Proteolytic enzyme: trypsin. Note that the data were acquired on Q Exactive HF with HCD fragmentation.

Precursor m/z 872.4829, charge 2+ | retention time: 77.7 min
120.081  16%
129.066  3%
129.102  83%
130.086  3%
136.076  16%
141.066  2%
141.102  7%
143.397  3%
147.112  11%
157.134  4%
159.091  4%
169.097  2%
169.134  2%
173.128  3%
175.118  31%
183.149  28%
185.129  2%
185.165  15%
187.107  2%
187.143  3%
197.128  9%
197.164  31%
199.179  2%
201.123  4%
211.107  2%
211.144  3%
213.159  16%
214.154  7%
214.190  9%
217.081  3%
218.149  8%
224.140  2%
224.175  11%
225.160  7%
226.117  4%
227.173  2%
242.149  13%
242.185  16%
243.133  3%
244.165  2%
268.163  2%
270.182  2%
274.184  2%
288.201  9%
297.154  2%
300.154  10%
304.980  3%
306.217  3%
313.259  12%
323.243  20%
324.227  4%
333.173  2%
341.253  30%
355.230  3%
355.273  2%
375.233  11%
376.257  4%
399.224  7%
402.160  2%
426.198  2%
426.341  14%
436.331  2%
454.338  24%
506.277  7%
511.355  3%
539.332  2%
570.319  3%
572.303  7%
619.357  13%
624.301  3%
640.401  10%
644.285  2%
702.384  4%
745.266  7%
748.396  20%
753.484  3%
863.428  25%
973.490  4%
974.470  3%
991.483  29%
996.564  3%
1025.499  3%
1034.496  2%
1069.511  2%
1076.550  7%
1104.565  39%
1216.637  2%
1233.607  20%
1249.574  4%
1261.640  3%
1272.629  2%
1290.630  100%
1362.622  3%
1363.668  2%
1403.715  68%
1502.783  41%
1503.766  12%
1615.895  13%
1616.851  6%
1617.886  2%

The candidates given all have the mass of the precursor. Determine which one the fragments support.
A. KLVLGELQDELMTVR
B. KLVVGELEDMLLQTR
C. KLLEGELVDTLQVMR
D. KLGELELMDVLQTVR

KLVLGELQDELMTVR, option A.

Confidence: very strong
Ions assigned: {"175.118": "y(1)", "274.184": "y(2)", "375.233": "y(3)", "506.277": "y(4)", "619.357": "y(5)", "748.396": "y(6)", "863.428": "y(7)", "991.483": "y(8)", "1104.565": "y(9)", "1233.607": "y(10)", "1290.630": "y(11)", "1403.715": "y(12)", "1502.783": "y(13)", "242.185": "b(2)", "341.253": "b(3)", "454.338": "b(4)", "511.355": "b(5)", "640.401": "b(6)", "753.484": "b(7)", "996.564": "b(9)", "1272.629": "y(11)-H2O", "224.175": "b(2)-H2O", "225.160": "b(2)-NH3", "323.243": "b(3)-H2O", "324.227": "b(3)-NH3", "436.331": "b(4)-H2O", "214.190": "a(2)", "313.259": "a(3)", "426.341": "a(4)", "173.128": "internal-TV-CO", "185.165": "internal-LV-CO", "201.123": "internal-TV", "213.159": "internal-LV", "214.154": "internal-LQ-CO", "242.149": "internal-LQ", "243.133": "internal-EL", "270.182": "internal-VLG", "300.154": "internal-LGE", "399.224": "internal-VLGE"}